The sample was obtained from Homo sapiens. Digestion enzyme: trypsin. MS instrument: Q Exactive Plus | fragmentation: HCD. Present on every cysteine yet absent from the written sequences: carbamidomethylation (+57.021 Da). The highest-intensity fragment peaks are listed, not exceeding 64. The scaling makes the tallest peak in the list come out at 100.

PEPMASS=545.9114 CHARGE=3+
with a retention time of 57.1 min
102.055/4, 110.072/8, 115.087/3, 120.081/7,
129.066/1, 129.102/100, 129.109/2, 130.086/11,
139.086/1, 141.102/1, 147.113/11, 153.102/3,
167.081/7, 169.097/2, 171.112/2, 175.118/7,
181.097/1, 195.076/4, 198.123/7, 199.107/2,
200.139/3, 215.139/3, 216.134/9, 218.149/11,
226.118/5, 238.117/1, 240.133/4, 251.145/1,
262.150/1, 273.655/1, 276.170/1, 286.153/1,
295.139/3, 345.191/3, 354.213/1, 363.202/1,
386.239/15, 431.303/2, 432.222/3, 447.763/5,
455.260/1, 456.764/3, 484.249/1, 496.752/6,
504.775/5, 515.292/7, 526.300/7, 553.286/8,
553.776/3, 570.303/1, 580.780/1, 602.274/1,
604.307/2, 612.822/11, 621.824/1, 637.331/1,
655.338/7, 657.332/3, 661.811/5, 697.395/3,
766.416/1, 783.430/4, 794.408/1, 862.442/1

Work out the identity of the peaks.
- E immonium, 102.055
- F immonium, 120.081
- y1-H2O+, 129.102
- y1-NH3+, 130.086
- y1+, 147.113
- b2-H2O+, 198.123
- b2-NH3+, 199.107
- y2-H2O+, 200.139
- b2+, 216.134
- y2+, 218.149
- int PAA, 240.133
- b3-H2O+, 345.191
- int PQK, 354.213
- b3+, 363.202
- y4+, 386.239
- b4-H3PO4+, 432.222
- y5-H3PO4+, 455.260
- y10-H3PO4++, 504.775
- y6-H3PO4+, 526.300
- y7-H3PO4+, 655.338
- b6-H3PO4+, 657.332
- y12-H3PO4++, 661.811
- y8-H3PO4+, 783.430

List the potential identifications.
SKFS(ph)PQKEAS(ph)PAAK
Conf.: 99%
Other possibilities: -

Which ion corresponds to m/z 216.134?
The ion b2+ gives the peak at m/z 216.134; it corresponds to the first 2 residues (SK), charge 1+.

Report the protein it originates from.
E3 ubiquitin-protein ligase RAD18 (RAD18, Q9NS91), residues 155 to 168.